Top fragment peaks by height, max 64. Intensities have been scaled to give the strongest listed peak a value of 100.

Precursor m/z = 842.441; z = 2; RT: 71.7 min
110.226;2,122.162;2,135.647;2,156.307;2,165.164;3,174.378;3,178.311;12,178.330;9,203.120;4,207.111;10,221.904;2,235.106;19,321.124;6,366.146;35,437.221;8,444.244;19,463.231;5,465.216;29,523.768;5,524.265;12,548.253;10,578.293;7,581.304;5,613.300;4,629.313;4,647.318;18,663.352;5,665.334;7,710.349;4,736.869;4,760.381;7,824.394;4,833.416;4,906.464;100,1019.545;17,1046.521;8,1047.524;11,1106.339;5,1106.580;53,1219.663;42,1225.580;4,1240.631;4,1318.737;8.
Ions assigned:
ion	m/z
y4	444.24
y5 +H	581.30
y6 +E	710.35
y8 +PV	906.46
y9 +L	1019.55
y10 +S	1106.58
y11 +I	1219.66
y12 +V	1318.74
b2 +SF	235.11
b3 +M	366.15
b4 +V	465.22
b5 +I	578.29
b6 +S	665.33
b11	1240.63
b6-18	647.32
b14-18(2+)	760.38
a2	207.11
a4	437.22
PVEH internal	463.23
Ranking:
1) SFMVISLPVEHPAEK	high
Modifications: none | Theoretical neutral mass: 1682.8702 Da | Matched intensity: 76% | Observed mass: 1682.867 Da

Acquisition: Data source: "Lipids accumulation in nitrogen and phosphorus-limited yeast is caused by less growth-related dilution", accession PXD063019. Species listed for the study: Yarrowia lipolytica and Rhodotorula toruloides. Experimental condition: strain: IFO0880; material: cells; method: label-free data-dependent acquisition, Orbitrap Fusion Lumos. Digestion: trypsin. How were the ions fragmented? By HCD.